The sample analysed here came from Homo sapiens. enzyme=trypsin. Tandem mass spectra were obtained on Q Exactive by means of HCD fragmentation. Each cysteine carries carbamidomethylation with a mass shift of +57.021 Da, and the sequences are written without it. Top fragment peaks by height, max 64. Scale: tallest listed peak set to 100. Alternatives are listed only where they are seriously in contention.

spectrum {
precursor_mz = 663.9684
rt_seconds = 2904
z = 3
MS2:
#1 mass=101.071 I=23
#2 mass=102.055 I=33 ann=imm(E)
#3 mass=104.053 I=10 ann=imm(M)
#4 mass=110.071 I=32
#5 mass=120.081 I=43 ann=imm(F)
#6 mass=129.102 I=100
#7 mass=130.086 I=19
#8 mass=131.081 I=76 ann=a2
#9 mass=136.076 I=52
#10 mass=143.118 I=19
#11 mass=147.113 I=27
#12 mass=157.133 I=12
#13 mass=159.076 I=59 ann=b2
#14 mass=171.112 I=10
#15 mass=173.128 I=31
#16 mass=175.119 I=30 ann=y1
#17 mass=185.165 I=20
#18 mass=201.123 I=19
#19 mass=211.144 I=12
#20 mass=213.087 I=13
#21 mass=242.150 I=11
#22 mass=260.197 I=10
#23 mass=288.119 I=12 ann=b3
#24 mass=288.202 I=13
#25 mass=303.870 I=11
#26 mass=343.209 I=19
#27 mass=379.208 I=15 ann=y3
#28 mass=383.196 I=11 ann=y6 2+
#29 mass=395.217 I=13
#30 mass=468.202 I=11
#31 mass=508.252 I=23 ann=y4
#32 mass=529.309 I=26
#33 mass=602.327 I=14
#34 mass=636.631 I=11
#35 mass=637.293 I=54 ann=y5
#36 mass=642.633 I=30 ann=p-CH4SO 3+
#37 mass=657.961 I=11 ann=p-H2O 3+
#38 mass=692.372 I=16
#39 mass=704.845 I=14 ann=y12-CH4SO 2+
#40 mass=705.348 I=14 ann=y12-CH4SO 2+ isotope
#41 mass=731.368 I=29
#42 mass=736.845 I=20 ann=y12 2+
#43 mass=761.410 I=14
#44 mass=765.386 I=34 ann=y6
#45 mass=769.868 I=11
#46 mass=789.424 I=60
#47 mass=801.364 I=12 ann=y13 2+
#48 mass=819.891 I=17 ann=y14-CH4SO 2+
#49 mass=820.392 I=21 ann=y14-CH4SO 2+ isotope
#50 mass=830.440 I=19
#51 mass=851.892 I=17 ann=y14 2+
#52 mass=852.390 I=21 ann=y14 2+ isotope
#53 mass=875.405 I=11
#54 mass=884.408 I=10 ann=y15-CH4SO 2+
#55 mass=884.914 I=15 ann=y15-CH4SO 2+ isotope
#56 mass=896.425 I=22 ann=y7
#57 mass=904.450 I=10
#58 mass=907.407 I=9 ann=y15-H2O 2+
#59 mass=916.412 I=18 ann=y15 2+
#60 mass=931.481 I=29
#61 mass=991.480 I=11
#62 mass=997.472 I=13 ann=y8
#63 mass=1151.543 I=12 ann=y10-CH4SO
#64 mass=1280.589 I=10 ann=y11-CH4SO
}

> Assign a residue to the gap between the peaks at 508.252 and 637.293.
The gap comes to 129.041. The residue that fits is glutamate (E), residue mass 129.043.

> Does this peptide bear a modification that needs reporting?
Yes, the peptide has oxidation on M8.

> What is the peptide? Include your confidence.
- SAETEKEM[Oxidation]ATMKEEFGR, probability 99%

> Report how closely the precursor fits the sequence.
The calculated value is m/z 663.9679, and the resulting error is +0.7 ppm.